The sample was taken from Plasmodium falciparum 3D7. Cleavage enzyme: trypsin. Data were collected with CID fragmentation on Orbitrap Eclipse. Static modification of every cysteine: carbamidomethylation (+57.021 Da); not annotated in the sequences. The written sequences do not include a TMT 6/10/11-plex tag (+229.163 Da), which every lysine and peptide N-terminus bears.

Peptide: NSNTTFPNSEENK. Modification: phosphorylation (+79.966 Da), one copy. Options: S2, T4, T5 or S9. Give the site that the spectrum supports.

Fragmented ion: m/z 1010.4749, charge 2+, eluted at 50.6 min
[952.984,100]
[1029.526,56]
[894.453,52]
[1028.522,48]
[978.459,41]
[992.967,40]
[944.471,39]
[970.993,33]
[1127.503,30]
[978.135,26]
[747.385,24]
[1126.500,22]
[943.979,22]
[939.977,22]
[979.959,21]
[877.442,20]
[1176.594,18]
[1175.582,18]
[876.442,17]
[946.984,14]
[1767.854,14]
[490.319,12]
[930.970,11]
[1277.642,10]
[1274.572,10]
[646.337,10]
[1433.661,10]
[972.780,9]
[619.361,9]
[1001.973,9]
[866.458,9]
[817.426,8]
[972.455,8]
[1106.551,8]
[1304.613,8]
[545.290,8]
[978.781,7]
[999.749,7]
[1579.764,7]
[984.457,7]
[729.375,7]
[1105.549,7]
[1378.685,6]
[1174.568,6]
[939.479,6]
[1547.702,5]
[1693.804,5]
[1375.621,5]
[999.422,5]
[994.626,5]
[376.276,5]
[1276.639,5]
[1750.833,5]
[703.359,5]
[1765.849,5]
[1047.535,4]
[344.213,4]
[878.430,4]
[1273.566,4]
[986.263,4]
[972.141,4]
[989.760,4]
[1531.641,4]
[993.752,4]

Localized to S9: NSNTTFPNS(+79.97)EENK. b5 at 747.385, b6 at 894.453 and y7 at 1126.500 can be matched with the modification on S9, but not with it on T5. Localization to S9 is in line with b5 at 747.385, b6 at 894.453 and y7 at 1126.500; localization to T4 is not. Judged by b5 at 747.385, b6 at 894.453 and y7 at 1126.500, the fit is to S9 and not to S2.

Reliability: very high
Fragment matches:
1029.526 → y7-H3PO4 isotope
894.453 → b6
1028.522 → y7-H3PO4
1127.503 → y7 isotope
747.385 → b5
1126.500 → y7
1176.594 → y8-H3PO4 isotope
1175.582 → y8-H3PO4
876.442 → b6-H2O
490.319 → y2
646.337 → b4
619.361 → y3
866.458 → a6
817.426 → y5-H3PO4
1106.551 → b8 isotope
545.290 → b3
729.375 → b5-H2O
1105.549 → b8
1174.568 → b9-H3PO4
376.276 → y1
1276.639 → y9-H3PO4
344.213 → b1
1273.566 → y8